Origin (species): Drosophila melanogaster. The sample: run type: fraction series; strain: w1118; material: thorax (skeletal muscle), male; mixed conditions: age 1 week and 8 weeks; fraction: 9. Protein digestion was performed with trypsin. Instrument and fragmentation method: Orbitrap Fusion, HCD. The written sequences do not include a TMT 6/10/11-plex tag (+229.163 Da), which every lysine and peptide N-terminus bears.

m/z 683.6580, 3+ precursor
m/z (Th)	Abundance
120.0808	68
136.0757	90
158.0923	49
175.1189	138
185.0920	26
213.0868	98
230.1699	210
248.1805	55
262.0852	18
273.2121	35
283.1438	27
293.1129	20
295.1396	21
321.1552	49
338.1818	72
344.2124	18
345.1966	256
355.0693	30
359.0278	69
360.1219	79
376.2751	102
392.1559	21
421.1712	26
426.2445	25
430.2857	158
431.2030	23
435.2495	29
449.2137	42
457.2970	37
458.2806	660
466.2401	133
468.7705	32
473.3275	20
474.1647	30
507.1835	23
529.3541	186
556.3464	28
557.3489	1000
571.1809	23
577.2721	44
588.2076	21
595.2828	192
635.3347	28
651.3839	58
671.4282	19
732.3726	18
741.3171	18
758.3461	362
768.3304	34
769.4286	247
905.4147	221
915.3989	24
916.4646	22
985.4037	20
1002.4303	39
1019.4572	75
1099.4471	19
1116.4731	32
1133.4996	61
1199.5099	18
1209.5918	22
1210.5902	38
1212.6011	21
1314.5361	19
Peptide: DLVPDM[+15.9949]NNFYEQYR
Assignment confidence: 99%
Elemental formula: C88[13C]4H134N21[15N]O29S
Theoretical neutral mass: 2047.9512 Da
Precursor mass error: +0.5 ppm
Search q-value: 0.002
Source protein: Succinate dehydrogenase [ubiquinone] iron-sulfur subunit, mitochondrial (SdhB, P21914)
Measured neutral mass: 2047.952 Da
Residues the ladder does not order: P4-D5
Annotation: b3 (557.3489) | b2 (458.2806) | y5 (758.3461) | b1 (345.1966) | b5 (769.4286) | y6 (905.4147) | tag ion (230.1699) | y4 (595.2828) | a3 (529.3541) | a2 (430.2857) | y1 (175.1189) | y3 (466.2401) | int. PD (213.0868) | immonium Y (136.0757) | int. PDM[+15.9949] (360.1219) | y7 (1019.4572) | y2 (338.1818) | immonium F (120.0808) | y8 (1133.4996) | y1-NH3 (158.0923) | y2-NH3 (321.1552) | y4-H2O (577.2721) | y3-NH3 (449.2137) | y7-NH3 (1002.4303) | y8-NH3 (1116.4731) | int. PDM[+15.9949]N (474.1647) | int. PD-CO (185.0920) | int. YEQ (421.1712) | b6 (916.4646) | int. PDM[+15.9949]NN (588.2076) | int. YE (293.1129) | y5-NH3 (741.3171) | int. M[+15.9949]N (262.0852)